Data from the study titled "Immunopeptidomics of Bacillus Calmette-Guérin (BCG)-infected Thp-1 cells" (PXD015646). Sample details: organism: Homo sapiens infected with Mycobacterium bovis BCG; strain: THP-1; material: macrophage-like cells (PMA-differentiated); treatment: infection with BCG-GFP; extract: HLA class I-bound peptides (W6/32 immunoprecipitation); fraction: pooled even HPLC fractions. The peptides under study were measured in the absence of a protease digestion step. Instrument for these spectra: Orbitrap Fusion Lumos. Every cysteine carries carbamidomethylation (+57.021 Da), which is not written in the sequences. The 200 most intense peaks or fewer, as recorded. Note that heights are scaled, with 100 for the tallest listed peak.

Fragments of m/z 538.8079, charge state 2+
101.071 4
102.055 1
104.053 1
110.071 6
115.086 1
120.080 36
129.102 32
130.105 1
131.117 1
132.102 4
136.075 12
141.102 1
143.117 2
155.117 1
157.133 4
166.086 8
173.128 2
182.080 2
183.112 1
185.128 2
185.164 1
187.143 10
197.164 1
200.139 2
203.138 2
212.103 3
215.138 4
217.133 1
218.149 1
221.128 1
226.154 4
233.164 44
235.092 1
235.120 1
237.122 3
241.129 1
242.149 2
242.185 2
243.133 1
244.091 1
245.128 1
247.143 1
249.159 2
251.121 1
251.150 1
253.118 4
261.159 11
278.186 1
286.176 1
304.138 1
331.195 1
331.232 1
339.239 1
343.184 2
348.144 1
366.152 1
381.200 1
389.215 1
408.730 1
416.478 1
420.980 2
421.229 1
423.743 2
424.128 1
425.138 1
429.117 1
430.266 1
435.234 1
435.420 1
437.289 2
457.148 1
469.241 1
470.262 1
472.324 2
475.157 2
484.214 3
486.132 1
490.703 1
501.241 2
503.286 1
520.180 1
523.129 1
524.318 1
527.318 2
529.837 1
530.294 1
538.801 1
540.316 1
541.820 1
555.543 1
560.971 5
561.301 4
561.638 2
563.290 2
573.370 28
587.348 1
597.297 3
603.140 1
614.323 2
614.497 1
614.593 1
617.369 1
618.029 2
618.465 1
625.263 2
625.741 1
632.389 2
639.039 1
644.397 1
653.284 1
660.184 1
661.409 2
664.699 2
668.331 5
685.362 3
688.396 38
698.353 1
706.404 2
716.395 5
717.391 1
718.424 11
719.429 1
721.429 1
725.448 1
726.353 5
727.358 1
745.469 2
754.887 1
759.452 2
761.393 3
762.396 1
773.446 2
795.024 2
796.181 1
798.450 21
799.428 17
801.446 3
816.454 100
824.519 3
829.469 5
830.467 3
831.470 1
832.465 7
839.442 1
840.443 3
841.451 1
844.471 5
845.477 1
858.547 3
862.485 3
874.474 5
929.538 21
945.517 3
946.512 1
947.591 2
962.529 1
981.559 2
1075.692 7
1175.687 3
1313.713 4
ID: FLQDTRLAL - almost certain
Mass error: -1.3 ppm; Source protein: Zinc finger SWIM domain-containing protein 4 (ZSWIM4, Q9H7M6)
Annotated peaks: Imm-Q = 101.07 | Imm-F = 120.08 | y(1) = 132.10 | y(2)-18 = 185.13 | y(2) = 203.14 | a(2) = 233.16 | int LQ = 242.15 | int QD = 244.09 | b(2) = 261.16 | y(5)-18(2+) = 278.19 | b(6)(2+) = 381.20 | b(3) = 389.22 | y(7)(2+) = 408.73 | y(4) = 472.32 | int QDTR = 501.24 | prec-17(2+) = 530.29 | y(5) = 573.37 | y(6) = 688.40 | b(6) = 761.39 | b(6) M+1 = 762.40 | y(7)-18 = 798.45 | y(7)-17 = 799.43 | y(7) = 816.45 | b(7) = 874.47 | y(8) = 929.54 | b(8) = 945.52 | b(8) M+1 = 946.51